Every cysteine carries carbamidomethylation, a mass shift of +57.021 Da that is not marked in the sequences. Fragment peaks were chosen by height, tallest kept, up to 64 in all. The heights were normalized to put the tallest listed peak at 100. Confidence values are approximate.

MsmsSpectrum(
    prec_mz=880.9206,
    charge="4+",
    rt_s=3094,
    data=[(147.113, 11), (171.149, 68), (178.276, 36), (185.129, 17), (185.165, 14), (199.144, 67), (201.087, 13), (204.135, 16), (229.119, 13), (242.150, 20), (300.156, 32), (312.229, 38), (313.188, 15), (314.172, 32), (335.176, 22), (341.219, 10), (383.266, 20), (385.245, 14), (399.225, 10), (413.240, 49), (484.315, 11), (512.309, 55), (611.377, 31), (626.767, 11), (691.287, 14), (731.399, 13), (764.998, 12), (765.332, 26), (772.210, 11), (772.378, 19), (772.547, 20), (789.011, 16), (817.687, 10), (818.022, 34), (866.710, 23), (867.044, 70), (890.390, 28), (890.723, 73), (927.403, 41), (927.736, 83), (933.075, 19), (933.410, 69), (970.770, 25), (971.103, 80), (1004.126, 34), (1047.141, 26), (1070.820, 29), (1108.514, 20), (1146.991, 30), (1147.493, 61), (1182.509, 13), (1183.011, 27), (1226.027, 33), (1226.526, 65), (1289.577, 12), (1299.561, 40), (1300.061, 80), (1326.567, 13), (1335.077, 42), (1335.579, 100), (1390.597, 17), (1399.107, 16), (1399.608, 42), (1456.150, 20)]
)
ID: VVLAEVIQAFSAPENAVRMDEARDNACNDMGK
Probability correct: 0.90
Mods: only the fixed ones
Elemental formula: C146H238N44O51S3
Matched intensity: 70%
Backbone bonds with an ion: 14 of 31
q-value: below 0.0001
Neutral mass: 3519.653 Da
Order not fixed by the main ion series: P13-D29
Annotation:
1335.579,y24++ 13C
1300.061,y23++ 13C
971.103,y26+++ 13C
890.723,y24+++ 13C
867.044,y23+++ 13C
171.149,a2
199.144,b2
1226.526,y22++ 13C
1147.493,y20++ 13C
512.309,b5
413.240,int VLAE
1399.608,y25++ 13C
1335.077,y24++
1299.561,y23++
312.229,b3
1226.027,y22++
300.156,int AEV
314.172,int LAE
611.377,b6
1146.991,y20++
890.390,y24+++
1183.011,y21++ 13C
765.332,y20+++ 13C
970.770,y26+++
866.710,y23+++
335.176,y3
383.266,b4
933.075,y25+++
1390.597,y25-NH3++
204.135,y2
1399.107,y25++
313.188,int IQA
1326.567,y24-NH3++
1182.509,y21++
764.998,y20+++
484.315,a5
147.113,y1
817.687,y22+++
341.219,int VIQ

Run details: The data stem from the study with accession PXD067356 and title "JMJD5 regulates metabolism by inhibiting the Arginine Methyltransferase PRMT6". The study's record names Homo sapiens and Mus musculus. The sample: genotype: JMJD5 wild type. Protease used: trypsin. MS2 spectra: HCD, acquired on Orbitrap Fusion Lumos.